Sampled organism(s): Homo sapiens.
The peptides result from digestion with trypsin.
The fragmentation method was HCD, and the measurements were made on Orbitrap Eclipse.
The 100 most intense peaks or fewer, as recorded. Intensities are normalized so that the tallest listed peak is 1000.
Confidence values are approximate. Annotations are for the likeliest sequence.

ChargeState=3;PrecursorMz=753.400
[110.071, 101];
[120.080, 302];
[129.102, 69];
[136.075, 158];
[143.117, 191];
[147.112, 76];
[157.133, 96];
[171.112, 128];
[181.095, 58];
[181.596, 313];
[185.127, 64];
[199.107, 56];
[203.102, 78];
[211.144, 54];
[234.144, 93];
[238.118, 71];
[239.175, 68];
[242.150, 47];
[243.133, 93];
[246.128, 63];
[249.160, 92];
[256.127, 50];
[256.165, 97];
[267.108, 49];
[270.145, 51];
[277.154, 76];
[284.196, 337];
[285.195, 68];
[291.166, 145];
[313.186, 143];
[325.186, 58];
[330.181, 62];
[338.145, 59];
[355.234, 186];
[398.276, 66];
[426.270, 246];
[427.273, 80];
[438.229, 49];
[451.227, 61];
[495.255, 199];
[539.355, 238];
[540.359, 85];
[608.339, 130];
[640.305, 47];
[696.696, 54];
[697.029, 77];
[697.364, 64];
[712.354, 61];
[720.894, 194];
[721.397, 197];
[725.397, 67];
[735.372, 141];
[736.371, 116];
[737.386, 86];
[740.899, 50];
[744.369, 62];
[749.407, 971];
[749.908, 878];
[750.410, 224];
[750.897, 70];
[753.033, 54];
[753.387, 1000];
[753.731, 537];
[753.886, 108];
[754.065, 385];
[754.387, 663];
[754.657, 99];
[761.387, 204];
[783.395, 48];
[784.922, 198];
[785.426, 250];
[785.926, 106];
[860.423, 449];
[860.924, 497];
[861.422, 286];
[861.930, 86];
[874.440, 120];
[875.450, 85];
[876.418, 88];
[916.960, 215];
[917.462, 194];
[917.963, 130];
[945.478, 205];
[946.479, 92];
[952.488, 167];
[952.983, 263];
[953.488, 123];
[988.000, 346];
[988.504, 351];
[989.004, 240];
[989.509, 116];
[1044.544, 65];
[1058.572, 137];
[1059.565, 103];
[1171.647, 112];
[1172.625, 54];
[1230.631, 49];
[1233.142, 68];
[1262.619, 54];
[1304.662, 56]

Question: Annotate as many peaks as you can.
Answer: 147.11: y1 +K; 234.14: y2 +S; 291.17: y3 +G; 438.23: y4 +F; 495.26: y5 +G; 608.34: y6 +I; 737.39: y7 +E; 874.44: y8 +H; 945.48: y9 +A; 1058.57: y10 +L; 1171.65: y11 +L; 720.89: y14(2+) +PTA; 749.41: y15(2+) +G; 784.92: y16(2+) +A; 860.42: y17(2+) +C[Trioxidation]; 916.96: y18(2+) +I; 952.49: y19(2+) +A; 988.00: y20(2+) +A; 1044.54: y21(2+) +I; 696.70: y21(3+); 171.11: b2 +GL; 284.20: b3 +I; 355.23: b4 +A; 426.27: b5 +A; 539.36: b6 +I; 761.39: b8 +C[Trioxidation]A; 129.10: y1-H2O; 740.90: y15-NH3(2+); 143.12: a2; 398.28: a5; 157.13: int(IA-CO); 181.10: int(PT-H2O); 185.13: int(IA); 199.11: int(PT); 238.12: int(GPT-H2O); 243.13: int(EI); 256.13: int(GPT); 256.17: int(IAA); 267.11: int(HE); 270.15: int(PTA); 338.15: int(AHE); 451.23: int(LAHE); 110.07: immonium H; 120.08: immonium F; 427.27: b5 13C; 540.36: b6 13C; 697.03: y21(3+) 13C; 697.36: y21(3+) 13C2; 721.40: y14(2+) 13C; 749.91: y15(2+) 13C; 750.41: y15(2+) 13C2; 785.43: y16(2+) 13C; 785.93: y16(2+) 13C2; 860.92: y17(2+) 13C; 861.42: y17(2+) 13C2; 861.93: y17(2+) 13C3; 875.45: y8 13C; 917.46: y18(2+) 13C; 917.96: y18(2+) 13C2; 946.48: y9 13C; 952.98: y19(2+) 13C; 953.49: y19(2+) 13C2; 988.50: y20(2+) 13C; 989.00: y20(2+) 13C2; 989.51: y20(2+) 13C3

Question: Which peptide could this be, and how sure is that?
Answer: GLIAAIC[Trioxidation]AGPTALLAHEIGFGSK (prob. 90%)